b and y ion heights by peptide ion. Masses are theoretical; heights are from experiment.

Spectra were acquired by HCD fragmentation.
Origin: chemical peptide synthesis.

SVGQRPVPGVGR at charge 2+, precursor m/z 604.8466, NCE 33
175.119	43	y1
187.108	17	b2
232.140	6	y2
244.129	3	b3
362.709	1	b7 2+
372.188	3	b4
388.230	4	y4
411.235	2	b8 2+
419.256	3	y8 2+
439.746	2	b9 2+
483.286	3	y9 2+
485.283	42	y5
489.280	2	b10 2+
511.796	5	y10 2+
528.289	31	b5
561.331	2	y11 2+
584.352	16	y6
681.404	100	y7
724.410	32	b7
821.463	6	b8
878.484	14	b9
977.553	15	b10
1034.574	23	b11

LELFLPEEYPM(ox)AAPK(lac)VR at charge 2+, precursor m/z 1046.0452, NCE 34
175.119	26	y1
243.134	100	b2
274.187	3	y2
356.218	60	b3
479.263	8	y8 2+
503.286	10	b4
571.356	29	y4
642.393	8	y5
713.423	8	b6
713.430	8	y6
957.519	21	y8
1120.582	4	y9
1249.625	3	y10
1475.720	18	y12

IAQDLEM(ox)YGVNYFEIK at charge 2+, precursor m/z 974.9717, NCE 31
147.113	57	y1
185.128	66	b2
260.197	62	y2
313.187	31	b3
389.239	41	y3
428.214	82	b4
536.308	55	y4
640.305	6	y10 2+
699.371	75	y5
761.368	8	y12 2+
813.414	71	y6
817.376	20	b7
882.911	1	y14 2+
912.483	21	y7
969.504	100	y8
980.439	1	b8
1037.461	2	b9
1132.567	38	y9
1136.529	2	b10
1279.603	41	y10
1408.645	33	y11
1413.635	5	b12
1521.729	10	y12
1636.756	7	y13
1689.746	1	b14

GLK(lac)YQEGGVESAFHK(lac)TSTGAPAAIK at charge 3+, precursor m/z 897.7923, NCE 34
147.113	17	y1
171.113	12	b2
260.197	15	y2
331.234	13	y3
371.229	100	b3
402.271	3	y4
499.324	52	y5
534.292	6	b4
570.361	4	y6
627.346	5	y12 2+
627.382	7	y7
662.351	2	b5
700.880	3	y13 2+
728.430	7	y8
736.399	2	y14 2+
779.915	7	y15 2+
791.393	2	b6
815.462	13	y9
844.436	7	y16 2+
848.415	2	b7
893.970	3	y17 2+
905.436	1	b8
916.510	29	y10
922.481	8	y18 2+
950.992	28	y19 2+
1015.513	25	y20 2+
1061.508	4	b19 2+
1079.542	12	y21 2+
1116.626	24	y11
1145.553	1	b21 2+
1161.074	28	y22 2+
1216.590	2	b23 2+
1253.685	22	y12
1261.132	4	y23 2+
1400.753	10	y13
1471.790	6	y14
1558.822	7	y15
1687.865	5	y16
1900.976	1	y19

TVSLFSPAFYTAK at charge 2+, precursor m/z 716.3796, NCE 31
147.113	11	y1
201.123	100	b2
218.150	6	y2
288.155	21	b3
319.198	17	y3
399.213	9	y7 2+
401.239	6	b4
482.261	19	y4
629.329	14	y5
700.366	7	y6
732.393	1	b7
797.419	53	y7
884.451	36	y8
1031.520	53	y9
1144.604	6	y10
1214.609	3	b11
1231.636	40	y11

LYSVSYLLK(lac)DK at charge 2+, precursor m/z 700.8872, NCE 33
147.113	11	y1
262.140	17	y2
277.155	60	b2
364.187	51	b3
462.256	66	y3
463.255	16	b4
550.287	7	b5
575.340	49	y4
688.424	32	y5
851.487	31	y6
938.519	88	y7
939.519	47	b8
1037.588	22	y8
1124.620	100	y9
1287.683	13	y10

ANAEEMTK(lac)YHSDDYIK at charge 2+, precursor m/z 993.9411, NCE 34
147.113	46	y1
186.087	100	b2
257.124	57	b3
260.197	23	y2
386.167	18	b4
423.260	17	y3
515.210	16	b5
538.287	16	y4
653.314	11	y5
671.320	9	y10 2+
740.346	54	y6
877.405	58	y7
1040.468	53	y8
1341.632	40	y10
1472.673	17	y11
1601.715	14	y12

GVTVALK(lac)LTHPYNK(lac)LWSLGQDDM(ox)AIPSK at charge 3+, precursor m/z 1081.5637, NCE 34
147.113	63	y1
157.097	17	b2
234.145	100	y2
258.145	73	b3
357.213	76	b4
371.229	44	b7 2+
428.250	100	b5
541.334	21	b6
1233.655	30	b21 2+
1291.168	42	b22 2+
1364.686	24	b23 2+

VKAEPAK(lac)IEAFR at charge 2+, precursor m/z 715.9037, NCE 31
175.119	34	y1
228.171	33	b2
299.208	15	b3
322.187	3	y2
393.224	8	y3
418.237	1	y6 2+
428.250	18	b4
502.282	18	y8 2+
522.267	9	y4
525.303	2	b5
555.314	1	b10 2+
596.340	1	b6
635.351	10	y5
666.370	23	y11 2+
796.456	3	b7
835.467	5	y6
906.504	9	y7
1003.557	100	y8
1038.583	1	b9
1132.600	18	y9
1203.637	57	y10
1331.732	2	y11